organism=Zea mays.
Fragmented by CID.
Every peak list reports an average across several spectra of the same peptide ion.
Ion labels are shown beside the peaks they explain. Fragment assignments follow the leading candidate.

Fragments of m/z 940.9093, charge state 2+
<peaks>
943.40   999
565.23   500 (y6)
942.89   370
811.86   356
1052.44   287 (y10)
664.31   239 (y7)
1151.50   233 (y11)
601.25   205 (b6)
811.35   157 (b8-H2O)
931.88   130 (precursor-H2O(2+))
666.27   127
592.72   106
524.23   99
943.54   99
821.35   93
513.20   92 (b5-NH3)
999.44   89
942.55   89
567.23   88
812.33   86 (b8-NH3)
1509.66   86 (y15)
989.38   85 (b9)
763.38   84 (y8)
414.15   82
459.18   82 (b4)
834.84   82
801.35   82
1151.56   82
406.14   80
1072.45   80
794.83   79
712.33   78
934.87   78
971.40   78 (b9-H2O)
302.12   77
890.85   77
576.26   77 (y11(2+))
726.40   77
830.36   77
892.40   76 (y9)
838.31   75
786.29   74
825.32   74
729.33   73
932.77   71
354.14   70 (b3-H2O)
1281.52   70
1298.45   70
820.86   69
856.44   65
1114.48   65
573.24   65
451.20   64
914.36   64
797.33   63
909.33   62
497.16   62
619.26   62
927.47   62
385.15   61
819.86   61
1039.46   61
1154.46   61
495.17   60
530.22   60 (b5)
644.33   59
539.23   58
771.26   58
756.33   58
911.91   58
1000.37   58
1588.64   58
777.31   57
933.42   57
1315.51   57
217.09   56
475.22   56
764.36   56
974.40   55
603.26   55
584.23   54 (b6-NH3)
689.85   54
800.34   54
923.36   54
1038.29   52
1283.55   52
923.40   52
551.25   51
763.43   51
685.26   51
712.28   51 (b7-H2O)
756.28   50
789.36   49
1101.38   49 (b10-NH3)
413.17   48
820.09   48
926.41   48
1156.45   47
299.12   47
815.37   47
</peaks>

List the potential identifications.
#1 ENQSAAEVC[Carbamidomethyl]EVVSC[Carbamidomethyl]GGGK [high]

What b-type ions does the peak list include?
b4, b5, b6 and b9.

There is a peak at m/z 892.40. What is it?
The peak at m/z 892.40 is the ion y9, which here means the last 9 residues (EVVSCGGGK), charge 1+.

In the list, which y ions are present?
y6, y7, y8, y9, y10, y11 and y15.